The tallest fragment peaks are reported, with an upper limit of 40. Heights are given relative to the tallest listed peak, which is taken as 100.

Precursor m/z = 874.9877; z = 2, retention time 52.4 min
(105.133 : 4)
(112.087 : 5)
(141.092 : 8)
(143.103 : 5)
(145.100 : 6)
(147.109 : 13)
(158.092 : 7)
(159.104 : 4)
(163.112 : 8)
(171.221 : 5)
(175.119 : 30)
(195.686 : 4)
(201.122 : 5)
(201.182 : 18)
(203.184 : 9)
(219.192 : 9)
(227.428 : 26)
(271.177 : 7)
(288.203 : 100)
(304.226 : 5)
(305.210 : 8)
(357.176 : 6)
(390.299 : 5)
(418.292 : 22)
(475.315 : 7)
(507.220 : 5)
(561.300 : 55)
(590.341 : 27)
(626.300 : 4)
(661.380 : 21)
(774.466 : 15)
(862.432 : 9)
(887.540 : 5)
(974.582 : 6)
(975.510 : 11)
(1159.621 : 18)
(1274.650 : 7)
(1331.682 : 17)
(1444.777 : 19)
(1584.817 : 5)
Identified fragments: 175.119 is y1 +R, 288.203 is y2 +L, 561.300 is y5 +GTD, 862.432 is y8 +SVN[+0.9840], 975.510 is y9 +L, 1159.621 is y11 +AI, 1274.650 is y12 +D, 1331.682 is y13 +G, 418.292 is b1 +[+304.2054]-L, 475.315 is b2 +G, 590.341 is b3 +D, 661.380 is b4 +A, 774.466 is b5 +I, 887.540 is b6 +L, 974.582 is b7 +S, 158.092 is y1-NH3, 271.177 is y2-NH3, 390.299 is a1, 201.122 is int LS, 357.176 is int GDAI, 112.087 is imm(R-NH3), 305.210 is tag ion
Peptide: [+304.2054]-LGDAILSVN[+0.9840]GTDLR
Estimated probability: 0.99
Molecular formula: C68[13C]7H129N20[15N]O26; Theoretical neutral mass: 1747.9623 Da; Precursor error: -0.8 ppm; Intensity explained: 71%; Bond coverage: 10 of 13; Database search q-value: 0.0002; Precursor neutral mass: 1747.961 Da; Residues the ladder does not order: V8-N9, G10-D12

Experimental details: Sampled organism(s): Capra hircus. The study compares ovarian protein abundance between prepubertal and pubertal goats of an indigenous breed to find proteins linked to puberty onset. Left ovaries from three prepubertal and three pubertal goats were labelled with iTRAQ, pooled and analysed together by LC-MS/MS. Recorded for this sample: strain: Anhui white goat; material: ovary; itraq mix: prepubertal and pubertal ovaries. The peptides result from digestion with trypsin. Mass spectrometer used: Q Exactive HF.